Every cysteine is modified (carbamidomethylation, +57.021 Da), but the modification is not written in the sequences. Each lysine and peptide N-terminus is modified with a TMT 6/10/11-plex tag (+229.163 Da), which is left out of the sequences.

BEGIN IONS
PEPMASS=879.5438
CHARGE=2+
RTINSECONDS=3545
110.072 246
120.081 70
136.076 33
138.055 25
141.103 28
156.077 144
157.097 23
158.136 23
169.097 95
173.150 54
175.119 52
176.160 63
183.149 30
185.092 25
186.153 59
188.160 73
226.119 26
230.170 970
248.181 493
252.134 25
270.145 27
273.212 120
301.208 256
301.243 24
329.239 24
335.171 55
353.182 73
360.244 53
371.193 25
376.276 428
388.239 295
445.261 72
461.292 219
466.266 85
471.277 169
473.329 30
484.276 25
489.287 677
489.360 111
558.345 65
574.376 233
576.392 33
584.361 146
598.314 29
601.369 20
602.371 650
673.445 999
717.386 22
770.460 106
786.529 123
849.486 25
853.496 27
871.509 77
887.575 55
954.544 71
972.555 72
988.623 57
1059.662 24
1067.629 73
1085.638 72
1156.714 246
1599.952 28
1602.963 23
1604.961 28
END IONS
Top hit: ASTLPATTLPSLK
Estimated confidence: high, 99%
Lower-ranked matches: none
Monoisotopic mass: 1757.0704 Da
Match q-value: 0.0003
Precursor neutral mass: 1757.073 Da
Fragment annotation: y4 673.445; whole tag 230.170; b3 489.287; b4 602.371; y1 376.276; b2 388.239; b1 301.208; y9 1156.714; a4 574.376; a3 461.292; b3-H2O 471.277; b4-H2O 584.361; y5 786.529; a1 273.212; y2 489.360; b6 770.460; PA internal 169.097; b7 871.509; b9-H2O 1067.629; b8 972.555; b9 1085.638; b8-H2O 954.544; y7 988.623; y6 887.575; a2 360.244; y3 576.392; PA-CO internal 141.103; b7-H2O 853.496; PAT internal 270.145; PATT internal 371.193; PS internal 185.092; PATTL internal 484.276; PAT-H2O internal 252.134; y8 1059.662; PS-CO internal 157.097

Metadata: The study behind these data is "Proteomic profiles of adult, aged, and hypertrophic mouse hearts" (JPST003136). The sample originates from Mus musculus. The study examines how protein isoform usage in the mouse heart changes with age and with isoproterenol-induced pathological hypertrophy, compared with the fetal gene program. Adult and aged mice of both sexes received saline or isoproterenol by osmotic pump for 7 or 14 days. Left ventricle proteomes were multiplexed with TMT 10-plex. Recorded for this sample: strain: C57BL/6J; material: heart left ventricle. Protein cleavage by trypsin. Measured on Q Exactive (HCD).